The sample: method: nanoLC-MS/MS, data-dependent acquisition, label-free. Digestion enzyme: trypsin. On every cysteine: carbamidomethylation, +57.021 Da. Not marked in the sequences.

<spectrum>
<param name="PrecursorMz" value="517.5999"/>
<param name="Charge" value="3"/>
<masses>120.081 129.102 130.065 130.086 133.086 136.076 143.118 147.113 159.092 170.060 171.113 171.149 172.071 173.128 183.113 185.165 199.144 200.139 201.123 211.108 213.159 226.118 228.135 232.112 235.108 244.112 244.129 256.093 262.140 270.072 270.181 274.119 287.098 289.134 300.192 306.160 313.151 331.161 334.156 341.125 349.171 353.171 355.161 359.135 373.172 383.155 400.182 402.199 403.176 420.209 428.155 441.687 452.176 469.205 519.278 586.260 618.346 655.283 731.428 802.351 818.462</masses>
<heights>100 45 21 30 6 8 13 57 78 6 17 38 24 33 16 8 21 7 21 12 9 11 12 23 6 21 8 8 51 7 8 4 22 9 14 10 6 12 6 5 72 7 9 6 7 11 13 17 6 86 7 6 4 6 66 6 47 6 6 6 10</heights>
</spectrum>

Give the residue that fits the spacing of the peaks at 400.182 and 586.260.
The observed gap, 186.078, agrees with the residue mass of tryptophan (W), 186.079.

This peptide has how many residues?
It has 14 residues.

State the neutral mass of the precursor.
1549.778 Da. Working: subtract the proton mass 1.00728 from the m/z, then multiply by 3.

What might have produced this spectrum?
LNGDWFSIVVASDK, probability 99%

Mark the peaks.
120.08 F immonium
129.10 y1-H2O
130.09 y1-NH3
143.12 internal-VA-CO
147.11 y1
159.09 W immonium
171.11 internal-VA
171.15 internal-VV-CO
172.07 internal-NG
173.13 internal-SI-CO
183.11 internal-SI-H2O
185.17 internal-IV-CO
199.14 internal-VV
200.14 a2
201.12 internal-SI
211.11 b2-NH3
213.16 internal-IV
228.14 b2
235.11 internal-FS
244.13 y2-H2O
262.14 y2
270.18 internal-VVA
287.10 internal-NGD
300.19 internal-SIV
306.16 internal-WF-CO
331.16 y3-H2O
334.16 internal-WF
349.17 y3
359.14 internal-GDW
373.17 internal-VASD
383.16 b4-NH3
400.18 b4
402.20 y4-H2O
420.21 y4
519.28 y5
586.26 b5
618.35 y6
731.43 y7
802.35 b7-H2O
818.46 y8

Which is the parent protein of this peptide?
Major urinary protein 5 (Mup4l1, A0A096MIX6), residues 34 to 47; the same sequence is also encoded elsewhere (other genes: 5).

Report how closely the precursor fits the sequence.
The m/z should be 517.5998 in theory, so the error is +0.1 ppm.